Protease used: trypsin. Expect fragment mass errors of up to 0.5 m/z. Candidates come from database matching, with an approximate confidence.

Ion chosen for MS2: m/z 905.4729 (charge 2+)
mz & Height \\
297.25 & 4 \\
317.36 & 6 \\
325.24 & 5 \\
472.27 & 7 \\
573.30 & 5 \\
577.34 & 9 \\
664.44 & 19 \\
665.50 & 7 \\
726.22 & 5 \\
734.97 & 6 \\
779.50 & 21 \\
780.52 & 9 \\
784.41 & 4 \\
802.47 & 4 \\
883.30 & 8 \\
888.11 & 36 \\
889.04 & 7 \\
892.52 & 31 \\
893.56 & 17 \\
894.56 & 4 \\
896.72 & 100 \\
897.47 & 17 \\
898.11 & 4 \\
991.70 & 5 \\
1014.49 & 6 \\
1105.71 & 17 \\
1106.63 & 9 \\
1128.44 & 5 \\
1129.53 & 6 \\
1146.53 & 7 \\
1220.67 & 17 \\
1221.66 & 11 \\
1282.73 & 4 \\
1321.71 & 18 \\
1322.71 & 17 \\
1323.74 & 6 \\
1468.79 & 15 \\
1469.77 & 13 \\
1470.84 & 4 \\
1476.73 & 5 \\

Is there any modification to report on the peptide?
Nope.

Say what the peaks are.
y3 at 317.36, y5 at 577.34, y6 at 664.44, y7 at 779.50, y8 at 892.52, y9 at 991.70, y10 at 1105.71, y11 at 1220.67, y12 at 1321.71, y13 at 1468.79, y13²⁺ at 734.97, y14²⁺ at 784.41, b11 at 1146.53, b4-NH3 at 325.24, b5-NH3 at 472.27, b6-NH3 at 573.30, b8-NH3 at 802.47, b10-NH3 at 1014.49, b11-H2O at 1128.44, b11-NH3 at 1129.53, b14-NH3 at 1476.73, p-H2O²⁺ at 896.72, y6+i at 665.50, y7+i at 780.52, y8+i at 893.56, y10+i at 1106.63, y11+i at 1221.66, y12+i at 1322.71, y13+i at 1469.77

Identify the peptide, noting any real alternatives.
1. QGGVFTDNVIDSFIGLK	99%

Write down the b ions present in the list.
b11.

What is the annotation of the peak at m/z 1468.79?
The signal at m/z 1468.79 corresponds to y13, namely the last 13 residues (FTDNVIDSFIGLK), charge 1+.

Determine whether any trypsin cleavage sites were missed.
No site was missed.

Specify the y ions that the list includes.
y3, y5, y6, y7, y8, y9, y10, y11, y12, y13 and y14.